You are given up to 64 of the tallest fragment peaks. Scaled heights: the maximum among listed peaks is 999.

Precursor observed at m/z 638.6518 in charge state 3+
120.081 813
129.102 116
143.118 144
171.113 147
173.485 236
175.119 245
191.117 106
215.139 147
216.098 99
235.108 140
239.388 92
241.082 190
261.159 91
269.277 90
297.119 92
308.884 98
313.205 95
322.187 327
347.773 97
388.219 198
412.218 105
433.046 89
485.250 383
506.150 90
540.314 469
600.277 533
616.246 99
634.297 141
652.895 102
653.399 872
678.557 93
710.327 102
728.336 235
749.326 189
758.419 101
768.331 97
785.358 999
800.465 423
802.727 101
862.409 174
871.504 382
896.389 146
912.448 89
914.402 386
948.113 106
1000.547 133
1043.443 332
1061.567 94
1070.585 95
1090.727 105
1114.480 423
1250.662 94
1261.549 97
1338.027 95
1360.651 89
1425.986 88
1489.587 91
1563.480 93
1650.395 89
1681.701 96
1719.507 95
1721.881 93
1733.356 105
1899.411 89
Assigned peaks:
m/z 785.358: y6
m/z 653.399: b6
m/z 120.081: imm F
m/z 600.277: y4
m/z 540.314: b5
m/z 1114.480: y9
m/z 800.465: b7
m/z 914.402: y7
m/z 485.250: y3
m/z 871.504: b8
m/z 1043.443: y8
m/z 322.187: y2
m/z 175.119: y1
m/z 728.336: y5
m/z 896.389: y7-H2O
m/z 1000.547: b9
m/z 412.218: internal PVSQ
m/z 710.327: y5-H2O
m/z 216.098: internal SQ
m/z 1261.549: y10
m/z 768.331: y6-NH3
m/z 261.159: internal IF
Hits:
1) KPVSQIFAEEGQDYFR | 99%
PTMs: none | Elemental formula: C87H128N22O27 | Calculated mass: 1912.9319 Da | Intensity explained: 62% | Bond coverage: 11 of 15 | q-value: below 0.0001 | Source protein: shikimate kinase (CHLRE_10g436350v5, A0A2K3DA77) | Location: 145-160 | Protein's organism: Chlamydomonas reinhardtii | Neutral mass: 1912.934 Da | Residues whose order the peaks leave open: K1-Q5

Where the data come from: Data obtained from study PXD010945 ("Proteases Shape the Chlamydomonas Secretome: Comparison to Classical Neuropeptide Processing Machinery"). Organism of origin: Chlamydomonas reinhardtii. Soluble mating secretome separated by SDS-PAGE, gel slices in-gel digested with trypsin; nanoUPLC C18 reversed-phase, 3-35% acetonitrile gradient, Orbitrap Fusion DDA; Mascot search. Conditions of this sample: material: soluble secretome of mating gametes; extract: SDS-PAGE gel slice, tryptic digest. Enzyme: trypsin. Which instrument? Orbitrap Fusion.